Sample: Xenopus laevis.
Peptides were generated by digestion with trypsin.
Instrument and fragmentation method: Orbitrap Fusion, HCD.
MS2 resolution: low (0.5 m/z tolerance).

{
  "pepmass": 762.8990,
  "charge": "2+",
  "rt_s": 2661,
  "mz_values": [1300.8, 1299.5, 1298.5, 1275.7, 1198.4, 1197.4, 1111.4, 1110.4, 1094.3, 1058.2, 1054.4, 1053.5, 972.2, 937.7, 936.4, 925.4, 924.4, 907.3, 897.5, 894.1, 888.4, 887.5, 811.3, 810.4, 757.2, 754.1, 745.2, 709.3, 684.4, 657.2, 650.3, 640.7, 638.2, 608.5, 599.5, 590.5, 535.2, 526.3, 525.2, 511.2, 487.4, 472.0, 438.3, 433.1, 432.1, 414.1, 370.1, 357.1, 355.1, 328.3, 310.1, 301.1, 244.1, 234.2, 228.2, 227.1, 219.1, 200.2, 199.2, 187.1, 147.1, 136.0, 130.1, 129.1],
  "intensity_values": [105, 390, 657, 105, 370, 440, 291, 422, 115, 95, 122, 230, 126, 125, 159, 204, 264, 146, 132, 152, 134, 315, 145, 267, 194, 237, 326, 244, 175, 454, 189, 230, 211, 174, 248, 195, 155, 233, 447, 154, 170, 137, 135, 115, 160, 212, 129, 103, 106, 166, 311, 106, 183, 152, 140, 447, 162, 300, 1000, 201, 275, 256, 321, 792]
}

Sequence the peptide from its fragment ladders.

The precursor at m/z 762.8990 with charge 2+ has a neutral mass of 1523.783 Da.

y ladder as read from the C-terminus, with water plus a proton (19.018) as the base:
y1 147.1: +128.1 = K/Q
y2 310.1: +163.0 = Y
y3 438.3: +128.2 = K/Q
y4 525.2: +86.9 = S
y5 638.2: +113.0 = L/I
y6 709.3: +71.1 = A
y7 810.4: +101.1 = T
y8 924.4: +114.0 = N
y9 1053.5: +129.1 = E
y10 1110.4: +56.9 = G
y11 1197.4: +87.0 = S
y12 1298.5: +101.1 = T
From the last y ion to the intact peptide (MH+): 226.3 = a gap that could be E + P, or L/I + L/I

b series, read from the N-terminus, starting from a proton (1.007):
b2 227.1: +226.1 = a gap that could be E + P, or L/I + L/I
b3 328.3: +101.2 = T
b(n) 887.5: +559.2 = an unread stretch

Putting the steps together: [gap 226.1]TSGENTALS(K/Q)Y(K/Q). This is not a full sequence. Leu and Ile weigh the same, so both are written L.

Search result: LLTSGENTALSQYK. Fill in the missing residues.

226.1 Da is LL, whose residues add up to 226.168.
Total: 1523.783 Da calculated, 1523.783 Da from the precursor.

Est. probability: 0.99
Annotated peaks: 129.1 y(1)-H2O; 136.0 imm. Y; 147.1 y(1); 199.2 a(2); 227.1 b(2); 310.1 y(2); 328.3 b(3); 438.3 y(3); 525.2 y(4); 599.5 y(11)^2+; 638.2 y(5); 709.3 y(6); 754.1 parent-H2O^2+; 810.4 y(7); 811.3 y(7) M+1; 887.5 b(9); 888.4 b(9) M+1; 924.4 y(8); 1053.5 y(9); 1054.4 y(9) M+1; 1110.4 y(10); 1111.4 y(10) M+1; 1197.4 y(11); 1198.4 y(11) M+1; 1298.5 y(12); 1299.5 y(12) M+1